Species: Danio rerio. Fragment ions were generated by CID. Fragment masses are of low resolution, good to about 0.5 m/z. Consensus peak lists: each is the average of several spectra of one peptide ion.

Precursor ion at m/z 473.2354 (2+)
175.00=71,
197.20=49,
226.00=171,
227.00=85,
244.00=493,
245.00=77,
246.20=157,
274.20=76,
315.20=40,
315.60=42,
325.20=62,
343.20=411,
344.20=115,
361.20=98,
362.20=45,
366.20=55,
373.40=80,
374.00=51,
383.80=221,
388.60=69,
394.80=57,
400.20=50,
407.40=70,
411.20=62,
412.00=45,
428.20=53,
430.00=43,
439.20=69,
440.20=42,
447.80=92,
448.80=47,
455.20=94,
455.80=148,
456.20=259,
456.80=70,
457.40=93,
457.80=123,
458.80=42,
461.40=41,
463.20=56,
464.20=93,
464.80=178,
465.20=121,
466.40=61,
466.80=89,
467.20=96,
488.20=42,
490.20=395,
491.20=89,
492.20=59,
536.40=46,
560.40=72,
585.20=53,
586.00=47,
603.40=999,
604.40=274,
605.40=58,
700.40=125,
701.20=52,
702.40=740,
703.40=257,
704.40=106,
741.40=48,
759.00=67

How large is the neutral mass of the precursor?
944.456 Da, obtained as 2 × (m/z − 1.00728).

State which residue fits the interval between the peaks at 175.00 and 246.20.
Here the gap is 71.20, a match for alanine (A) with its residue mass of 71.04.

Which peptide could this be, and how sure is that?
1. DQVIEDAR (99%)

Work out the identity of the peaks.
175.00  y1
226.00  b2-18
244.00  b2
246.20  y2
315.20  a3
325.20  b3-18
343.20  b3
361.20  y3
439.20  b4-17
456.20  b4
464.20  precursor-18^2
490.20  y4
491.20  y4 M+1
603.40  y5
604.40  y5 M+1
700.40  b6
702.40  y6
703.40  y6 M+1

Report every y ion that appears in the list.
y1, y2, y3, y4, y5 and y6.